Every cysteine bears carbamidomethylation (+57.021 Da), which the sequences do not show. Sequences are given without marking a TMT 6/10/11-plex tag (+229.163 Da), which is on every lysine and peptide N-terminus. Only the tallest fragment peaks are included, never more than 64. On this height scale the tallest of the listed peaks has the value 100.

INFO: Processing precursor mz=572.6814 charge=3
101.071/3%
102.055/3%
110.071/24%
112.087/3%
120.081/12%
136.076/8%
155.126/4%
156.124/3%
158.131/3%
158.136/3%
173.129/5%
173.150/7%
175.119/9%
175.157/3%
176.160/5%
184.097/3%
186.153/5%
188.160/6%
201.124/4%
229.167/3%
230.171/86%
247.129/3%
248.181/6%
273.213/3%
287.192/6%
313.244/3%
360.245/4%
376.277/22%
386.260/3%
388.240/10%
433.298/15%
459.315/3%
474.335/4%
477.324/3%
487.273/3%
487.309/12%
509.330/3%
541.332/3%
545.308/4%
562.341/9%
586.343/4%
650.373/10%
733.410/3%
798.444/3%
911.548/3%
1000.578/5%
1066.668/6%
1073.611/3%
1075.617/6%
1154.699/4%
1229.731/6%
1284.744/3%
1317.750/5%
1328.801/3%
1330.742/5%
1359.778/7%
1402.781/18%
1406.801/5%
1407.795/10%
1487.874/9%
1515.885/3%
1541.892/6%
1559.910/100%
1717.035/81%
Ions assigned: 376.28: y1, 433.30: y2, 562.34: y3, 1066.67: y5, 1229.73: y6, 1328.80: y7, 287.19: b1, 388.24: b2, 487.31: b3, 650.37: b4, 1154.70: b6, 360.25: a2, 459.32: a3, 102.06: imm(E), 120.08: imm(F), 136.08: imm(Y), 230.17: intact tag
Assignment: GTVYFKEGK, probability 0.99
Chemical formula: C72[13C]12H133N14[15N]3O20
Theoretical neutral mass: 1715.0226 Da
Source protein: Peptidyl-prolyl cis-trans isomerase FKBP4 (FKBP4, Q02790)
Order taken from the database: F5-K6

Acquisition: Sampled organism(s): Homo sapiens. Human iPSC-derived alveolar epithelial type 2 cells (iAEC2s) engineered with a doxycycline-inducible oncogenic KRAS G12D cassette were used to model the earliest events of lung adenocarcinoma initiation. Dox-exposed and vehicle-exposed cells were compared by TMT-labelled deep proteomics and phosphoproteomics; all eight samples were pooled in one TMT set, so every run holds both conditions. Sample conditions: strain: iPSC line with NKX2-1 GFP and SFTPC tdTomato reporters; material: iPSC-derived alveolar epithelial type 2 cells; genotype: doxycycline-inducible KRAS G12D in AAVS1; extract: whole proteome; tmt mix: doxycycline vs vehicle. For digestion, trypsin was used. Instrument of acquisition: Q Exactive HF-X. Charge deconvolution was applied to those fragments whose charge was readable.